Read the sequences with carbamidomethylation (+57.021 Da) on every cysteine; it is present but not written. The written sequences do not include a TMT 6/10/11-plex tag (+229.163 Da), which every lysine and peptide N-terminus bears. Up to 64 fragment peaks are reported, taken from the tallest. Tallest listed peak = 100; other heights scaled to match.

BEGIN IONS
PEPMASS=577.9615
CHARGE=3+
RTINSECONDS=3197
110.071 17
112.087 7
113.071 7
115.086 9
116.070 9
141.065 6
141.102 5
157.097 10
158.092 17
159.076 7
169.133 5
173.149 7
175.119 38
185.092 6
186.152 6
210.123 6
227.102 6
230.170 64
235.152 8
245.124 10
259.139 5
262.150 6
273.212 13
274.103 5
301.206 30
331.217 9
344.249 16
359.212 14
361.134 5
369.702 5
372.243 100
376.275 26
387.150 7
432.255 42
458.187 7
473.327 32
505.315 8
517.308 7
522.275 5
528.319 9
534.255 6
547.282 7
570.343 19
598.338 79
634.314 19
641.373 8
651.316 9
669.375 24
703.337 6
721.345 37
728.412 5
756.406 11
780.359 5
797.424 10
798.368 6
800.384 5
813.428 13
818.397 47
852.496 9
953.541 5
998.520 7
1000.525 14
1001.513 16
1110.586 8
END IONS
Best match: AAPEASGTPSSDAVSR
Assignment confidence: 0.99
Runners-up: n/a
Modified residues: only the fixed ones
Molecular formula: C68[13C]4H119N20[15N]O28
Calculated monoisotopic mass: 1730.8638 Da
Protein: Coronin-1A (CORO1A, P31146)
Position in protein: 417-432
Species: Homo sapiens
Measured neutral mass: 1730.863 Da
Fragment assignments:
* 112.087 = immonium R-NH3
* 141.065 = int AS-H2O
* 157.097 = int PS-CO
* 158.092 = y1-NH3
* 159.076 = int AS
* 175.119 = y1
* 185.092 = int PS
* 227.102 = int PE
* 230.170 = whole tag
* 245.124 = y2-NH3
* 262.150 = y2
* 273.212 = a1
* 274.103 = int SDA
* 301.206 = b1
* 344.249 = a2
* 361.134 = int SSDA
* 372.243 = b2
* 387.150 = int PSSD
* 432.255 = y4
* 458.187 = int PSSDA
* 547.282 = y5
* 570.343 = a4
* 598.338 = b4
* 634.314 = y6
* 669.375 = b5
* 703.337 = y7-H2O
* 721.345 = y7
* 728.412 = a6
* 756.406 = b6
* 800.384 = y8-H2O
* 813.428 = b7
* 818.397 = y8

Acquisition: The sample originates from Homo sapiens. Conditions of this sample: strain: KKU-055; material: biliary tract cancer cells; extract: whole proteome. Enzymatic digestion was performed using trypsin. MS/MS acquired on Q Exactive.